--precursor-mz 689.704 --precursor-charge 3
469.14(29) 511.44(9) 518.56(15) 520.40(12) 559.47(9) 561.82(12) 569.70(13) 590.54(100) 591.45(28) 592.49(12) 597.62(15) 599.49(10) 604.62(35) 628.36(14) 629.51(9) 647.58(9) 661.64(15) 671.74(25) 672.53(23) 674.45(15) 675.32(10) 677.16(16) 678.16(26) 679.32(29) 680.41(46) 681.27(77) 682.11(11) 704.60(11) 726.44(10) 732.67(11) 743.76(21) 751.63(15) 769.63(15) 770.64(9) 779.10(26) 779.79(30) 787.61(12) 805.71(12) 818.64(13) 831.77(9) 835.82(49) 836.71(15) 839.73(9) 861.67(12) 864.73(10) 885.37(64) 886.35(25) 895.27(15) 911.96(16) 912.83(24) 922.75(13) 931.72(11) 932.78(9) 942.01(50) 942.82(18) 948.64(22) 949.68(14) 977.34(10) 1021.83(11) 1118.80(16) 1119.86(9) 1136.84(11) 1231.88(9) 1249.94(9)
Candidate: GQIVLAEYASVPGNAHTIAR
Probability correct: 99%
Modifications: none | Elemental formula: C91H147N27O28 | Calculated monoisotopic mass: 2066.0909 Da | Matched intensity: 22% | Stretches of unproven order: G1-I3, A6-A9, V11-R20
Identified fragments:
511.44,b(5)+
518.56,y(10)++
561.82,y(11)++
590.54,y(17)+++
779.10,y(15)++
835.82,y(16)++
885.37,y(17)++

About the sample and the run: Organism: Selaginella moellendorffii. Conditions of this sample: run type: fraction series; material: green tissue; extract: native protein extract, size exclusion chromatography; fraction: SEC fraction 20. The proteins underwent trypsin digestion. Measurements were performed with Orbitrap Fusion Lumos as the instrument. Fragment m/z values are accurate only to about 0.5.